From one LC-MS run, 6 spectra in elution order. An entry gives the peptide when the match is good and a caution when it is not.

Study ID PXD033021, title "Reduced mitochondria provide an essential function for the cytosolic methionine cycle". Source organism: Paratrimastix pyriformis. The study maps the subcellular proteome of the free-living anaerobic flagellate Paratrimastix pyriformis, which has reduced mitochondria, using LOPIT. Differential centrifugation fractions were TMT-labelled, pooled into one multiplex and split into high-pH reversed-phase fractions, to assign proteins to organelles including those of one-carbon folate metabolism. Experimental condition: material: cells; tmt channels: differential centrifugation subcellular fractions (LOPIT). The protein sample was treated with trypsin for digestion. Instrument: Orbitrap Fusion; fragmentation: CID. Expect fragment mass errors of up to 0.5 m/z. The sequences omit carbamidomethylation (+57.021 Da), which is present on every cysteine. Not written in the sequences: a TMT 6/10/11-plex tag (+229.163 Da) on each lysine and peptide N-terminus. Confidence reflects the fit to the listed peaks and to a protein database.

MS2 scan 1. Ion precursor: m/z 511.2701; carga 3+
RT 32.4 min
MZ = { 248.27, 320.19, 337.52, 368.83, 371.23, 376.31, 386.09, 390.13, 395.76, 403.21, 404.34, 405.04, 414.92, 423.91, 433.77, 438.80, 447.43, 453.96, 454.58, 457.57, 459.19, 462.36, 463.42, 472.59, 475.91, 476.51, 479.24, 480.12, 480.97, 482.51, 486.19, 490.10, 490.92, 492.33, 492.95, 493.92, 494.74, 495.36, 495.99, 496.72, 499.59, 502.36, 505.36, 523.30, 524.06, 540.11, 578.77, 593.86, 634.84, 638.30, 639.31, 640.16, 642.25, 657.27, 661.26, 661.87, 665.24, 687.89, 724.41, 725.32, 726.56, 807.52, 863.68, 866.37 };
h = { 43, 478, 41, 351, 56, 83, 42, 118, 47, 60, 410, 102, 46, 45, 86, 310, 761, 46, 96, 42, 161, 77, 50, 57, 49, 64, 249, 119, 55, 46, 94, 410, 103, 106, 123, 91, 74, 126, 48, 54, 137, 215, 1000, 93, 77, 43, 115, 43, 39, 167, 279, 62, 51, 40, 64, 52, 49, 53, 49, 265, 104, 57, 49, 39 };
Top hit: no peptide assigned

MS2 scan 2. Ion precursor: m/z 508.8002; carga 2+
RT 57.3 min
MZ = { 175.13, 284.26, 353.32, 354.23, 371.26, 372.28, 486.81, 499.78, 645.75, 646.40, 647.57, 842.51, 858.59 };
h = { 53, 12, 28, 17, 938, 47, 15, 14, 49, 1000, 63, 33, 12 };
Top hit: STLDPVR
Confidence in the match: medium, 80%
Fragment assignments:
| m/z | ion |
|---|---|
| 646.40 | b4 |
| 371.26 | y3 |
| 647.57 | b4 iso1 |
| 175.13 | y1 |
| 372.28 | y3 iso1 |
| 842.51 | b6 |
| 353.32 | y3-H2O |

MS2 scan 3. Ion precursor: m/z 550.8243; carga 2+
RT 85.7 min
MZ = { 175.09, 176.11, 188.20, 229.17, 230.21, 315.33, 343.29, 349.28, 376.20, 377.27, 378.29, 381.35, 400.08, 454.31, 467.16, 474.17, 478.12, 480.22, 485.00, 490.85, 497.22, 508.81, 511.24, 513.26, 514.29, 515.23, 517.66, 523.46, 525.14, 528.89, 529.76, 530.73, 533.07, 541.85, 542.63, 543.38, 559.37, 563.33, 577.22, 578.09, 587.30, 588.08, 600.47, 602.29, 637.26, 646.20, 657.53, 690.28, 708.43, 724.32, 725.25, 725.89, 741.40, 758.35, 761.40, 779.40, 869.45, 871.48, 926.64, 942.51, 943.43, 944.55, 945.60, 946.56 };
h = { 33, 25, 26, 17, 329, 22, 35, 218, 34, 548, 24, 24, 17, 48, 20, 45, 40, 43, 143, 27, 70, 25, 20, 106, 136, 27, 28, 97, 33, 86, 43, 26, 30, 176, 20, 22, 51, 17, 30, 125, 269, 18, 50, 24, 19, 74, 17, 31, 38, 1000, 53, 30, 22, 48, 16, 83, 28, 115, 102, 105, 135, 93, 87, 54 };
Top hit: FPIPGQGR
Confidence in the match: medium, 80%
Fragment assignments:
| m/z | ion |
|---|---|
| 724.32 | y7 |
| 377.27 | b1 |
| 587.30 | b3 |
| 349.28 | a1 |
| 541.85 | precursor-H2O²⁺ |
| 514.29 | y5 |
| 926.64 | b7 |
| 497.22 | y5-NH3 |
| 725.25 | y7 iso1 |
| 559.37 | a3 |
| 474.17 | b2 |
| 343.29 | y3-NH3 |
| 175.09 | y1 |
| 869.45 | b6 |
| 515.23 | y5 iso1 |
| 378.29 | b1 iso1 |
| 741.40 | b5 |

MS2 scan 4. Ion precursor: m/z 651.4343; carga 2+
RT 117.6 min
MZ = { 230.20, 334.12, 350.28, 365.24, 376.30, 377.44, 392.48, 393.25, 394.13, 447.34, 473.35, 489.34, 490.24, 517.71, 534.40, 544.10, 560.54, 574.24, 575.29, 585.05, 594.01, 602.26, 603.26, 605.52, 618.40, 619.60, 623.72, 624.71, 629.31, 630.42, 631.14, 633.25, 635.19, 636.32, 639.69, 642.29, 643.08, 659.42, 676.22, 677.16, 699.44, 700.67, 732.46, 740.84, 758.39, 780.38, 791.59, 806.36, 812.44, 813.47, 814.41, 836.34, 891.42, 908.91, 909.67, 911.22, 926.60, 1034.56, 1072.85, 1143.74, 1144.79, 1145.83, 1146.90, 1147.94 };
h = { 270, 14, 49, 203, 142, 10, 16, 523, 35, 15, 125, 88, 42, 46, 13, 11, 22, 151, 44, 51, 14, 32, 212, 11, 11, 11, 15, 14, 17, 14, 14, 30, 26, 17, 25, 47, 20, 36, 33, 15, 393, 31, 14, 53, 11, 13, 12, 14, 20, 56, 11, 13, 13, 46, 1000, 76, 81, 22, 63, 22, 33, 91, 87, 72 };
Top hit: YPLPLIK
Confidence in the match: fairly high, 95%
Monoisotopic mass: 1300.8524 Da
Mass error: +1.2 ppm
Fragment assignments:
| m/z | ion |
|---|---|
| 909.67 | y6 |
| 393.25 | b1 |
| 699.44 | y4 |
| 603.26 | b3 |
| 365.24 | a1 |
| 376.30 | y1 |
| 489.34 | y2 |
| 926.60 | b6 |
| 813.47 | b5 |
| 350.28 | y4²⁺ |
| 490.24 | b2 |
| 394.13 | b1 iso1 |
| 812.44 | y5 |
| 814.41 | b5 iso1 |
| 377.44 | y1 iso1 |

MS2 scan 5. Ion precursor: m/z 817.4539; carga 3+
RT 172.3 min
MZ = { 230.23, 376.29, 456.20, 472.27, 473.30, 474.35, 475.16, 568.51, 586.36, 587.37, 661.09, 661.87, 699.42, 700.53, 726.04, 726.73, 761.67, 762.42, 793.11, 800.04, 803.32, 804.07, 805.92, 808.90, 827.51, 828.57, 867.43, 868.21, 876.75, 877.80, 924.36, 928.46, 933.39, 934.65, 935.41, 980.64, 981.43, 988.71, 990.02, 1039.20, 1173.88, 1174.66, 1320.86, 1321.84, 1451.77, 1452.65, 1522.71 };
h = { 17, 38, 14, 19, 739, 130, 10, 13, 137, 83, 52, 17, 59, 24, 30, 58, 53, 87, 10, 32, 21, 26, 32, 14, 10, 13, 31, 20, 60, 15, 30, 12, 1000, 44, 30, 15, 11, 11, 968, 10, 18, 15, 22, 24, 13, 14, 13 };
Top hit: LIEAECDLFMATQLLPK
Confidence in the match: high, 99%
Monoisotopic mass: 2449.3366 Da
Mass error: +1.3 ppm
Fragment assignments:
| m/z | ion |
|---|---|
| 933.39 | y14²⁺ or b14²⁺ |
| 473.30 | y2 |
| 586.36 | y3 |
| 474.35 | y2 iso1 |
| 876.75 | b13²⁺ |
| 699.42 | y4 |
| 661.09 | b9²⁺ |
| 376.29 | y1 |
| 867.43 | b13-H2O²⁺ |
| 700.53 | y4 iso1 |
| 803.32 | b12-H2O²⁺ |
| 1452.65 | b10 iso1 |
| 1522.71 | b11 |
| 1451.77 | b10 |
| 827.51 | y5 |

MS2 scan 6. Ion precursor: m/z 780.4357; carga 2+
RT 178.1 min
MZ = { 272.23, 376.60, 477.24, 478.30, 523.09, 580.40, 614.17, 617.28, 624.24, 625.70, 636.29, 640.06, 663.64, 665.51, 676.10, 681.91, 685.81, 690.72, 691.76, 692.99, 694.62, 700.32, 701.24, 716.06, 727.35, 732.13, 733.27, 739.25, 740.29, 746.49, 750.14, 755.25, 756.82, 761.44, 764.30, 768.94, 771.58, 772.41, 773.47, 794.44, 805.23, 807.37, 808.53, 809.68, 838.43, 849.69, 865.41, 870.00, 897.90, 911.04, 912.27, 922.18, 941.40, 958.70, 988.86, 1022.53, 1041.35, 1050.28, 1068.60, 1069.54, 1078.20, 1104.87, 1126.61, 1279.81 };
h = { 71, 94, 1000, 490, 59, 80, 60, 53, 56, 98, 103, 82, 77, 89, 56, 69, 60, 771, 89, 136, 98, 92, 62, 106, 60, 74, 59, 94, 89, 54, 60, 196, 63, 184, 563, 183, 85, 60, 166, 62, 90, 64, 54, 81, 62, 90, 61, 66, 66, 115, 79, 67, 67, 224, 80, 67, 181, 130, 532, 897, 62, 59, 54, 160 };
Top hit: unassigned